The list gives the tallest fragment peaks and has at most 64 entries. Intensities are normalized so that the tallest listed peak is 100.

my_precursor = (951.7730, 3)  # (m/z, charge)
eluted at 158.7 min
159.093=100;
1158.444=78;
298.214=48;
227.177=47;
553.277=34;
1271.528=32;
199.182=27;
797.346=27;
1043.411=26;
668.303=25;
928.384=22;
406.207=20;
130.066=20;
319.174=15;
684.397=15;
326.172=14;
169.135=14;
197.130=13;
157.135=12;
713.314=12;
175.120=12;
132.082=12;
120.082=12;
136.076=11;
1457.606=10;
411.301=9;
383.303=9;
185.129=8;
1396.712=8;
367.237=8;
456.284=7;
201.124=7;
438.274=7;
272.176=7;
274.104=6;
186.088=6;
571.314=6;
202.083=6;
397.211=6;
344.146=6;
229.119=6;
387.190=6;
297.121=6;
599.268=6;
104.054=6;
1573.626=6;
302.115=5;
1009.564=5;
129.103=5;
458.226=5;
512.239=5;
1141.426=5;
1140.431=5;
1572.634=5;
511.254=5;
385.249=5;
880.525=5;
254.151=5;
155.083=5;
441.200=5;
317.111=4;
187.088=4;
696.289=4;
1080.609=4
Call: LLAISADPVEANSDWIDDMEDFSGSR (0.99)
Elemental formula: C122H185N31O46S | Calculated monoisotopic mass: 2852.2811 Da | Precursor mass error: +5.6 ppm | Explained intensity: 85% | From protein: Thioredoxin peroxidase (PRX1, Q5A5A0) | Location: 90-115 | Protein's organism: Candida albicans | Measured neutral mass: 2852.297 Da
Assigned peaks: immonium M at 104.054; immonium F at 120.082; int LA-CO at 157.135; immonium W at 159.093; int PV-CO at 169.135; y1 at 175.120; int LA at 185.129; int AN at 186.088; int PV at 197.130; a2 at 199.182; int IS at 201.124; int NS at 202.083; b2 at 227.177; int VE at 229.119; int SAD at 274.104; b3 at 298.214; int DW at 302.115; int NSD at 317.111; y3 at 319.174; int PVE at 326.172; int IDD at 344.146; a4 at 383.303; int LAIS at 385.249; int ISAD at 387.190; int PVEA at 397.211; y4 at 406.207; b4 at 411.301; int DPVE at 441.200; int PVEAN at 511.254; y5 at 553.277; y6 at 668.303; b7 at 684.397; y7 at 797.346; b9 at 880.525; y8 at 928.384; b10 at 1009.564; y9 at 1043.411; b11 at 1080.609; y10-H2O at 1140.431; y10-NH3 at 1141.426; y10 at 1158.444; y11 at 1271.528; b14 at 1396.712; y12 at 1457.606; y13 at 1572.634; y13 M+1 at 1573.626

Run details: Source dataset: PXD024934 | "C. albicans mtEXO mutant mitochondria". The material is from Candida albicans. The sample: material: isolated mitochondria; extract: FASP trypsin digest. Digestion was done with trypsin. Instrument: LTQ Orbitrap Elite, HCD.